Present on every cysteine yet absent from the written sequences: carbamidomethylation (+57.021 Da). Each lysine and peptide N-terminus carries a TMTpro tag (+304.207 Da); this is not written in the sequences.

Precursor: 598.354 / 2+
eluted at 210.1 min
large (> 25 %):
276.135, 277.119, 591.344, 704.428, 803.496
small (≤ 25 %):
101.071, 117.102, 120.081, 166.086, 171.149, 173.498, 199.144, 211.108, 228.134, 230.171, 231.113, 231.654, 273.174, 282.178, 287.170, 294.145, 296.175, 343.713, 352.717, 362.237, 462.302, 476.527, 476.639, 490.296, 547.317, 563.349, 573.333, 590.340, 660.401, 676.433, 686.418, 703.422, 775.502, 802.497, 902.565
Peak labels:
| m/z | ion |
|---|---|
| 166.086 | y1 |
| 294.145 | y2 |
| 362.237 | b1 |
| 490.296 | b2 |
| 591.344 | b3 |
| 704.428 | b4 |
| 803.496 | b5 |
| 902.565 | b6 |
| 276.135 | y2-H2O |
| 277.119 | y2-NH3 |
| 573.333 | b3-H2O |
| 686.418 | b4-H2O |
| 462.302 | a2 |
| 563.349 | a3 |
| 676.433 | a4 |
| 775.502 | a5 |
| 171.149 | internal-VV-CO |
| 199.144 | internal-VV |
| 228.134 | internal-VQ |
| 101.071 | immonium Q |
| 120.081 | immonium F |
Proposed peptide: GQTLVVQF (prob. 99%)
Calculated monoisotopic mass: 1194.6933 Da; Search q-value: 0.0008; Precursor neutral mass: 1194.693 Da; Order not fixed by the main ion series: none

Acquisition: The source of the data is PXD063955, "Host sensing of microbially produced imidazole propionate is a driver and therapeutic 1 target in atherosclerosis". Species of origin: Mus musculus. The digesting enzyme was trypsin. Run on Orbitrap Fusion, fragmented with HCD.